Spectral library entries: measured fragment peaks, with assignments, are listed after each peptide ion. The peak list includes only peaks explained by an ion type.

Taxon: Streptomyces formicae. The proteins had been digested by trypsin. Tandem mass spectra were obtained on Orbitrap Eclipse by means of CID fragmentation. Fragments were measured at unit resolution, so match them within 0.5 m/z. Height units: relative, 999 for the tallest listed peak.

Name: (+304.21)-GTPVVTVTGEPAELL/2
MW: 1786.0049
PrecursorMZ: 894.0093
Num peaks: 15
463.27 90 b2
542.36 812 y5
659.37 161 b4
660.37 70 b4 isotope
671.32 63 y6
728.38 145 y7
758.53 242 b5
859.41 187 b6
928.45 58 y9
940.48 45 b7-H2O
958.61 341 b7
1029.54 114 y10
1059.68 227 b8
1116.65 67 b9
1245.66 999 b10
Certainty: 99%